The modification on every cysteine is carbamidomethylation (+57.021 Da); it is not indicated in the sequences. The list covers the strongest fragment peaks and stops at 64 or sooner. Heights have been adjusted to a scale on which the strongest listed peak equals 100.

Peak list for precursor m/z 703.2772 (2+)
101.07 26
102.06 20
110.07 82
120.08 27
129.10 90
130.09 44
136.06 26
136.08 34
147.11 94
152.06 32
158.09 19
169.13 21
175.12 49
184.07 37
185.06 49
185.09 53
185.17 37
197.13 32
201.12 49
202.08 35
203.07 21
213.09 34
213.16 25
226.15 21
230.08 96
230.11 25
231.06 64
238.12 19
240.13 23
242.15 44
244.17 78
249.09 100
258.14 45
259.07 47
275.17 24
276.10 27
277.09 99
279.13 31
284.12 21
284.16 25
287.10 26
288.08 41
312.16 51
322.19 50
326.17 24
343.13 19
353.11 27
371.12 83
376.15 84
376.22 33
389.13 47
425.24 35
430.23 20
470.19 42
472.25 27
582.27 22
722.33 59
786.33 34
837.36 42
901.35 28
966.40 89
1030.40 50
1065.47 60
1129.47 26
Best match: M[Oxidation]EVEDGM[Oxidation]MEFR (90%); else M[Oxidation]EVEDGMM[Oxidation]EFR (10%)
Localization is not certain.
Formula: C56H88N14O22S3
Theoretical neutral mass: 1404.5360 Da
Matched intensity: 36%
Bonds covered: 7 of 10
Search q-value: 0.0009
Species: Caenorhabditis elegans
Explained peaks, taking the likeliest candidate: 102.06 (immonium E), 120.08 (immonium F), 158.09 (y1-17), 175.12 (y1), 213.09 (b2-64), 249.09 (a2), 259.07 (b2-18), 277.09 (b2), 312.16 (b3-64), 322.19 (y2), 376.15 (b3), 582.27 (y4), 722.33 (y6-64), 786.33 (y6), 837.36 (y7-64), 901.35 (y7), 966.40 (y8-64), 1030.40 (y8), 1065.47 (y9-64), 1129.47 (y9)

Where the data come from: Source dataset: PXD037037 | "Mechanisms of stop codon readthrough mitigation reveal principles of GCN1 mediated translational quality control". The study covers Caenorhabditis elegans and Homo sapiens. Enzyme: trypsin. Fragmentation was carried out by HCD, with Q Exactive HF as the instrument.